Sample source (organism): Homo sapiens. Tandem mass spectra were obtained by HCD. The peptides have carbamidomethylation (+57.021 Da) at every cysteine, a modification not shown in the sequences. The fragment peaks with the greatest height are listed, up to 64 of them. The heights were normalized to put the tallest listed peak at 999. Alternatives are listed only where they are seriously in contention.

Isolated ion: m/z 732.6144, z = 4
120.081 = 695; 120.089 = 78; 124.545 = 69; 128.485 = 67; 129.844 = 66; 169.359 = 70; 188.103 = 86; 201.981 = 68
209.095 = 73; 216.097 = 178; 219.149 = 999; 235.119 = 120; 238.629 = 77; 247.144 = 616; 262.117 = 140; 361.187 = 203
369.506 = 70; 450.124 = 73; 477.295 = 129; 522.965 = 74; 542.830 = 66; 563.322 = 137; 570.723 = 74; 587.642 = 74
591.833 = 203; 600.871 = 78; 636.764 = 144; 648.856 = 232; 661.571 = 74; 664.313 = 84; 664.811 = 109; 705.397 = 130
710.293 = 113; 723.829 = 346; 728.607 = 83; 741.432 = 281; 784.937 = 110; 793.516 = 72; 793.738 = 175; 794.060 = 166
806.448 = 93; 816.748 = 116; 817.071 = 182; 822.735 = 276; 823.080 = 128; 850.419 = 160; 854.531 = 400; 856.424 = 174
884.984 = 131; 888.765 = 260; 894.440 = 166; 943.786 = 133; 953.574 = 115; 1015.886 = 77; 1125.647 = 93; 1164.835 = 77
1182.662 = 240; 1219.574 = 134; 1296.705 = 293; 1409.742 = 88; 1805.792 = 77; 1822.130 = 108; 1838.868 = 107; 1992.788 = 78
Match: VFNTSGGSHSGQNSGTLNGGDVINLRPNK - fairly confident, 90%
PTMs: none | Calculated monoisotopic mass: 2926.4282 Da | Intensity explained: 56% | Bond coverage: 11 of 28 | Protein match: Ras-related protein Rab-23 (RAB23, Q9ULC3) | Order not fixed by the main ion series: V1-F2, G6-T16, G20-D21, N24-K29
Annotation: 120.081 is Imm-F; 188.103 is internal NT-CO; 216.097 is internal NT; 219.149 is a2; 247.144 is b2; 262.117 is internal FN; 361.187 is b3; 477.295 is y8 2+; 563.322 is y10 2+; 591.833 is y11 2+; 648.856 is y12 2+; 705.397 is y13 2+; 741.432 is y6; 793.738 is y24 3+; 822.735 is y25 3+; 854.531 is y7; 856.424 is y26 3+; 894.440 is y27 3+; 1125.647 is y10; 1182.662 is y11; 1296.705 is y12